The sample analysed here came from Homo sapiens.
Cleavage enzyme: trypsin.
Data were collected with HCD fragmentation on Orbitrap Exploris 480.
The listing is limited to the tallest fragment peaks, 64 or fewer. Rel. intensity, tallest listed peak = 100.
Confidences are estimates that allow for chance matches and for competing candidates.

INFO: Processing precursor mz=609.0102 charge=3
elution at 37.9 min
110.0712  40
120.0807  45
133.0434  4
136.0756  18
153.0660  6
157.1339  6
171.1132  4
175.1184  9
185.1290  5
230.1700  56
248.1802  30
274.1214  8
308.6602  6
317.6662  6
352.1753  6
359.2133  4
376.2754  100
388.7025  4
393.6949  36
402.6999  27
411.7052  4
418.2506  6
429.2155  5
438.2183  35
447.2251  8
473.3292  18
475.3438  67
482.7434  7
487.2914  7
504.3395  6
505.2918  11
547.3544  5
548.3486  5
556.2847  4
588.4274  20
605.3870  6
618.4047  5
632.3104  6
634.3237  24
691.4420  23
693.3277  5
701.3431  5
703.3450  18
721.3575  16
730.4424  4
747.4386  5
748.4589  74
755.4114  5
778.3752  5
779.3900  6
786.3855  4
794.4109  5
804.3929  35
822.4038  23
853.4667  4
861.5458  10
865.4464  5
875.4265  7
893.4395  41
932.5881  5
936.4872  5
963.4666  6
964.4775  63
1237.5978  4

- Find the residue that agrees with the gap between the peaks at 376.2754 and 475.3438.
  Observed 99.0684, residue mass 99.0684, matched to valine (V).

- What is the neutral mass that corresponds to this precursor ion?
  A neutral mass of 1824.009 Da follows from (m/z − 1.00728) × 3.

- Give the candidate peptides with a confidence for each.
  [TMT6plex]-STSESTAALGCLVK[TMT6plex] (0.99)

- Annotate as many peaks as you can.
  376.2754 y1; 475.3438 y2; 588.4274 y3; 691.4420 y4; 748.4589 y5; 861.5458 y6; 932.5881 y7; 418.2506 b2; 634.3237 b4; 721.3575 b5; 822.4038 b6; 893.4395 b7; 964.4775 b8; 1237.5978 b11; 703.3450 b5-H2O; 804.3929 b6-H2O; 875.4265 b7-H2O; 794.4109 a6; 865.4464 a7; 936.4872 a8; 157.1339 int(AL-CO); 171.1132 int(LG); 185.1290 int(AL); 274.1214 int(LGC); 230.1700 cleaved tag

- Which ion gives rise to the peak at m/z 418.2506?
  m/z 418.2506 is labelled b2, which refers to the first 2 residues (ST), charge 1+.